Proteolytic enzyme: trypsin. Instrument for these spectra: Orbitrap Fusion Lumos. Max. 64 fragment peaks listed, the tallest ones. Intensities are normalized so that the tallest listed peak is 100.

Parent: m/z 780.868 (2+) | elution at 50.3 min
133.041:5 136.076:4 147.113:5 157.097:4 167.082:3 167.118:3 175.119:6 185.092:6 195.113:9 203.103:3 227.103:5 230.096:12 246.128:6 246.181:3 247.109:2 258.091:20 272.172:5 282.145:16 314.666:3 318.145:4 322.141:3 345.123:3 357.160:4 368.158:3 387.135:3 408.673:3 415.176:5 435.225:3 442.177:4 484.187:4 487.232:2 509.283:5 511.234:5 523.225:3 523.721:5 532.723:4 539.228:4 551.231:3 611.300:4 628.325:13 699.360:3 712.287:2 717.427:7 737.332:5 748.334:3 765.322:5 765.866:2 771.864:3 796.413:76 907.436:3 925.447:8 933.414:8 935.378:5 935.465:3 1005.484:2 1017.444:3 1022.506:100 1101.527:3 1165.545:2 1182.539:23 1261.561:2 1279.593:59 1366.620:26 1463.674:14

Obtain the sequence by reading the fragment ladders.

The 2+ precursor at m/z 780.868 corresponds to a neutral mass of 1559.721 Da.

y series from the C-terminal end, starting value H2O + H+ (19.018):
y1 175.119: +156.101 = R
y2 272.172: +97.053 = P
y? 628.325: +356.153 = residues not identified by this step
y? 699.360: +71.035 = A
y? 796.413: +97.053 = P
y? 925.447: +129.034 = E
y? 1022.506: +97.059 = P
y? 1182.539: +160.033 = C(+57.02)
y? 1279.593: +97.054 = P
y? 1366.620: +87.027 = S
y? 1463.674: +97.054 = P
From: last y ion; to: whole peptide (MH+); difference: 97.05 = P

b fragments, read from the N-terminus, starting with one proton (1.007):
b2 195.113: +194.106 = a mass that would fit P + P
b3 282.145: +87.032 = S
b5 539.228: +257.083 = a gap (could be C(+57.02) + P, or E + Q, in either order)
b7 765.322: +226.094 = a gap (could be E + P, in either order)
b9 933.414: +168.092 = a gap (could be A + P, in either order)

Partial sequence: PPSPC(cam)PEPA[gap 356.153]PR.

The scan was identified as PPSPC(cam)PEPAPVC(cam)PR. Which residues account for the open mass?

Gap 356.153 -> PVC(cam) (356.152)
Its calculated mass is 1559.722 Da, and the precursor gives 1559.721.

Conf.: secure
Peak identities: 1022.51 y9, 796.41 y7, 1279.59 y11, 1366.62 y12, 1182.54 y10, 258.09 internal PC(cam), 282.15 b3, 1463.67 y13, 628.33 y5, 230.10 internal PC(cam)-28, 195.11 b2, 933.41 b9, 925.45 y8, 185.09 internal PS, 175.12 y1, 765.32 b7, 511.23 a5, 415.18 y3-17, 737.33 a7, 227.10 internal PE, 272.17 y2, 539.23 b5, 611.30 y5-17, 157.10 internal PS-28, 484.19 internal PC(cam)PE, 357.16 internal PVC(cam), 442.18 internal PSPC(cam), 167.08 internal PS-18, 387.14 internal C(cam)PE, 345.12 internal SPC(cam), 699.36 y6, 907.44 y8-18, 771.86 parent-18^2, 167.12 a2, 1005.48 y9-17